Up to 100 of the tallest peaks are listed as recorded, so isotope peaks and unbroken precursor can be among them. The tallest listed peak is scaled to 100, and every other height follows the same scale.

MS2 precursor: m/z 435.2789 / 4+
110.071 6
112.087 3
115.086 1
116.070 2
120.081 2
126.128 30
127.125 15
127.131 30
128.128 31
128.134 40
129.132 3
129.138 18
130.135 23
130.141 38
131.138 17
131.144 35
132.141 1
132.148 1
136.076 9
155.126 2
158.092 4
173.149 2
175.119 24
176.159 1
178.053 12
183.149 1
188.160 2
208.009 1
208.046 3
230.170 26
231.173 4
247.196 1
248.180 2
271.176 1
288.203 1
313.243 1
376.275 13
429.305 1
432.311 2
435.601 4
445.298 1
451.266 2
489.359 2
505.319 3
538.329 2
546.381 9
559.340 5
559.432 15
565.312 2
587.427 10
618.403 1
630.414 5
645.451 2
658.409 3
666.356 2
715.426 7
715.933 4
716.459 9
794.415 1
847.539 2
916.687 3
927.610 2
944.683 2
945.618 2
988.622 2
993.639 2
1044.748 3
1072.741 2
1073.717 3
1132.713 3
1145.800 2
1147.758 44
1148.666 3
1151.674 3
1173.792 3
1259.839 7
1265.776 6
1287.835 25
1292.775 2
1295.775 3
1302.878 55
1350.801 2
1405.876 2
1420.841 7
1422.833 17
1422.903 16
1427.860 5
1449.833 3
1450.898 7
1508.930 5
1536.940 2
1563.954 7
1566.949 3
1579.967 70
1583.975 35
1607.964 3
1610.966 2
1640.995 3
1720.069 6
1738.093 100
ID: [TMT6plex]-K[TMT6plex]K[TMT6plex]QTNYLR - near certain
Molecular formula: C70[13C]12H139N18[15N]3O19
Calculated mass: 1737.0870 Da
Error: -0.3 ppm
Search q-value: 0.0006
Protein match: Cytoplasmic dynein 1 heavy chain 1 (DYNC1H1, Q14204)
Residues whose order the peaks leave open: none
Explained peaks:
175.119	y1
288.203	y2
451.266	y3
565.312	y4
666.356	y5
794.415	y6
1151.674	y7
587.427	b1
944.683	b2
1072.741	b3
1173.792	b4
1287.835	b5
1450.898	b6
158.092	y1-NH3
271.176	y2-NH3
559.432	a1
916.687	a2
1044.748	a3
1145.800	a4
1259.839	a5
1422.903	a6
1738.093	prec
112.087	immonium R-NH3
136.076	immonium Y
230.170	tag ion
126.128	reporter
127.125	reporter
127.131	reporter
128.128	reporter
128.134	reporter
129.132	reporter
129.138	reporter
130.135	reporter
130.141	reporter
131.138	reporter
131.144	reporter
132.141	reporter 13C
132.148	reporter 13C
231.173	tag ion 13C

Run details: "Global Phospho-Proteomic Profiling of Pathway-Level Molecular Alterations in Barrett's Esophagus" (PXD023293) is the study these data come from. The sample material stems from Homo sapiens. Sample details: material: esophageal biopsy; multiplexed: Barrett's esophagus, paired adjacent normal and non-Barrett's control biopsies. enzyme=trypsin. Instrument for these spectra: Q Exactive HF-X. Note that fragments of known charge are reported as if singly charged.